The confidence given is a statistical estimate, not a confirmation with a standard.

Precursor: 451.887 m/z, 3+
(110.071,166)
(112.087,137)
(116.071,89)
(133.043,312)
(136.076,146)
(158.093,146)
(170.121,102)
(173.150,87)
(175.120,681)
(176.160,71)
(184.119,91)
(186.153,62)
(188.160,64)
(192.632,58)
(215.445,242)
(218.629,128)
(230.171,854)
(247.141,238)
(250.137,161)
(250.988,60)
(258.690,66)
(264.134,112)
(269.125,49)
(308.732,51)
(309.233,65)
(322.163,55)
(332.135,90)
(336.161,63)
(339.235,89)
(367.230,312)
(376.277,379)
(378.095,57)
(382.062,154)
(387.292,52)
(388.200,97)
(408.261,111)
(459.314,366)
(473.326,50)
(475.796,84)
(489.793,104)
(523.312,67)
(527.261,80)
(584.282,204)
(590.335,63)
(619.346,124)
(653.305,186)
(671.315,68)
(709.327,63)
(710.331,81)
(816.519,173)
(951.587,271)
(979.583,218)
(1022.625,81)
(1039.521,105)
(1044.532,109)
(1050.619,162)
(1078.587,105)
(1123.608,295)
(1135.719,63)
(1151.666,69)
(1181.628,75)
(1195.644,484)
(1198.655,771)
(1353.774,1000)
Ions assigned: 376.277 -> y1 +K[+229.1629]; 523.312 -> y2 +M[+15.9949]; 367.230 -> b1 +[+229.1629]-H; 184.119 -> b1^2; 527.261 -> b2 +C[+57.0215]; 264.134 -> b2^2; 584.282 -> b3 +G; 671.315 -> b4 +S; 336.161 -> b4^2; 459.314 -> y2-CH4SO; 619.346 -> y3-CH4SO; 653.305 -> b4-H2O; 339.235 -> a1; 110.071 -> immonium H; 133.043 -> immonium C(cam); 230.171 -> intact tag
Proposed sequence: [+229.1629]-HC[+57.0215]GSC[+57.0215]M[+15.9949]K[+229.1629]
Probability: 0.99
Other candidates: none
Mods: a TMT 6/10/11-plex tag on the N-terminus, carbamidomethylation on C2, carbamidomethylation on C5, oxidation on M6 and a TMT 6/10/11-plex tag on K7
Calculated monoisotopic mass: 1352.6405 Da
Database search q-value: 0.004
Taxon: Homo sapiens
Observed mass: 1352.639 Da
Cleavage: one end was not made by the enzyme

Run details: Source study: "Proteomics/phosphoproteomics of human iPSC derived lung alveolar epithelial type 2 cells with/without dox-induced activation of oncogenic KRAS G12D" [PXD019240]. Sample origin: Homo sapiens. Conditions of this sample: strain: iPSC line with NKX2-1 GFP and SFTPC tdTomato reporters; material: iPSC-derived alveolar epithelial type 2 cells; genotype: doxycycline-inducible KRAS G12D in AAVS1; extract: whole proteome; tmt mix: doxycycline vs vehicle. The proteins had been digested by trypsin. Acquisition instrument: Q Exactive HF-X. Fragments with a clear isotope pattern were recalculated as singly charged ions.